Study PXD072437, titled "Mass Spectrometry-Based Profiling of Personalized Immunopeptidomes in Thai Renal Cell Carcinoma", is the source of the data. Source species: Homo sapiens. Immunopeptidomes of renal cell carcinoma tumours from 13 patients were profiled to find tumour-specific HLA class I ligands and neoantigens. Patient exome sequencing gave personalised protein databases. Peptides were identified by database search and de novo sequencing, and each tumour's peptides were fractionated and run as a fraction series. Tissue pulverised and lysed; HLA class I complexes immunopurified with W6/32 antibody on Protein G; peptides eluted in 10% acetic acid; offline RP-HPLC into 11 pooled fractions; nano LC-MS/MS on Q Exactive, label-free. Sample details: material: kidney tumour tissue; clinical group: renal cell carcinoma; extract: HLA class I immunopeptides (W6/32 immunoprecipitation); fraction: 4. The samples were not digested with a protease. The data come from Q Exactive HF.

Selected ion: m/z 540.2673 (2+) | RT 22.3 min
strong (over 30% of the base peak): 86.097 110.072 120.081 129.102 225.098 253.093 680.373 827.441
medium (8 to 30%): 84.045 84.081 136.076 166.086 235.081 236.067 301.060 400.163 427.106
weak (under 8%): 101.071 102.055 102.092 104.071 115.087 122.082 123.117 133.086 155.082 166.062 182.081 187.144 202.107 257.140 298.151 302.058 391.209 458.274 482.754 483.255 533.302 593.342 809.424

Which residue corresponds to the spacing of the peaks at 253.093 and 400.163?
Difference 147.070, in line with phenylalanine (F) (residue mass 147.068).

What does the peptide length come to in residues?
The peptide is 9 residues long.

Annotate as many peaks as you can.
166.09 = y1, 593.34 = y5, 680.37 = y6, 827.44 = y7, 482.75 = y8^2, 253.09 = b2, 400.16 = b3, 809.42 = y7-H2O, 235.08 = b2-H2O, 225.10 = a2, 86.10 = imm. L/I, 110.07 = imm. H, 120.08 = imm. F, 483.26 = y8^2 13C

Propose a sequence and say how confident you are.
DHFSARLSF
Est. probability: 0.99